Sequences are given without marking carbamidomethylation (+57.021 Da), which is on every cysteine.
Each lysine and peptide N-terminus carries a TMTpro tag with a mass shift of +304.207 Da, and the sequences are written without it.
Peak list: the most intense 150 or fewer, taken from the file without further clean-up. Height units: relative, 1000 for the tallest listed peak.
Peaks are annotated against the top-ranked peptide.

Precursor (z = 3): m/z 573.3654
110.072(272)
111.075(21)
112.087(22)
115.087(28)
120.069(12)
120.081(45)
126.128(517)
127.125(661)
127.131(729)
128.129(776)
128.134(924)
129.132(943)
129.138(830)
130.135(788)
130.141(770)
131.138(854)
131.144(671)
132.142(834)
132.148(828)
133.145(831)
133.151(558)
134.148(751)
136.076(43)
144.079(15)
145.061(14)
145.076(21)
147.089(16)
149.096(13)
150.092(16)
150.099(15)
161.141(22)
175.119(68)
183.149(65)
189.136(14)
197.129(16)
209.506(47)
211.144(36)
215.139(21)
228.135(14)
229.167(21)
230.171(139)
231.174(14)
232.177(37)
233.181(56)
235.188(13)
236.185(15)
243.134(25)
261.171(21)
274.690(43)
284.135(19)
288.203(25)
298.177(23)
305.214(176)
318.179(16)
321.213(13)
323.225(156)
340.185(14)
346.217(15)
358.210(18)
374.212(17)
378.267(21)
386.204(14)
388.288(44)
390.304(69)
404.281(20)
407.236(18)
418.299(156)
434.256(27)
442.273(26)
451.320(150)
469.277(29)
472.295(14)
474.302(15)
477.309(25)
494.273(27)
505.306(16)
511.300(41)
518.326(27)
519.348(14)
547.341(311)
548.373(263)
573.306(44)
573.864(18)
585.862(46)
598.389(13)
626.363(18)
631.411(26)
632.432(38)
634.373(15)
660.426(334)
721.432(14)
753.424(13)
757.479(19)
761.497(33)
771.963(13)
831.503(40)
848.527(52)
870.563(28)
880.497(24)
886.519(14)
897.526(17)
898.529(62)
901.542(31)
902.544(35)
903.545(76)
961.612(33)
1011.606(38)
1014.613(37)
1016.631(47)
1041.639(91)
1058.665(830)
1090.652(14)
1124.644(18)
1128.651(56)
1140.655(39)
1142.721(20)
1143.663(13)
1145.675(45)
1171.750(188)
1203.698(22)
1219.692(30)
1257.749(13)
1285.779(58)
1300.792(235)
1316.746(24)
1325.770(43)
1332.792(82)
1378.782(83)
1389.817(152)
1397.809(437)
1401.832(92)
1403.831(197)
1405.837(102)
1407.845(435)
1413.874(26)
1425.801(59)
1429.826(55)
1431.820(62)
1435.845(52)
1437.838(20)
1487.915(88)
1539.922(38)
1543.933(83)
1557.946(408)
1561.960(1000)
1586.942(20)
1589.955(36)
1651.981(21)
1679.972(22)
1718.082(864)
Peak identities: 451.320 y1 +K, 548.373 y2 +P, 274.690 y2++, 761.497 y4 +GR, 848.527 y5 +S, 961.612 y6 +I, 1058.665 y7 +P, 1171.750 y8 +I, 1300.792 y9 +E, 418.299 b1 +I, 547.341 b2 +E, 660.426 b3 +I, 757.479 b4 +P, 870.563 b5 +I, 1014.613 b7 +SG, 585.862 b8++ +R, 831.503 y5-NH3, 1041.639 y7-NH3, 390.304 a1, 519.348 a2, 632.432 a3, 1718.082 prec, 298.177 internal-PIS, 340.185 internal-EIP, 511.300 internal-PISGR, 112.087 imm(R-NH3), 305.214 whole tag, 126.128 tag reporter, 127.125 tag reporter, 127.131 tag reporter, 128.129 tag reporter, 128.134 tag reporter, 129.132 tag reporter, 129.138 tag reporter, 130.135 tag reporter, 130.141 tag reporter, 131.138 tag reporter, 131.144 tag reporter, 132.142 tag reporter, 132.148 tag reporter, 133.145 tag reporter, 133.151 tag reporter, 134.148 tag reporter
Assignment: IEIPISGRPK [confident, 99%]
Chemical formula: C66[13C]14H138N16[15N]4O20
Monoisotopic mass: 1717.0747 Da
Matched intensity: 72%
Source protein: Titin (TTN, A0A9F5I8Y1)
Location: 22543-22552
Species: Python bivittatus
Residues whose order the peaks leave open: none

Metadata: The sample material stems from Python bivittatus. Conditions of this sample: material: heart ventricle tissue; mixed: pooled feeding timepoints (TMT multiplex). Digest: trypsin. Analysis was carried out on Q Exactive HF-X. Processing: isotope clusters collapsed and converted to charge 1; other peaks left as measured.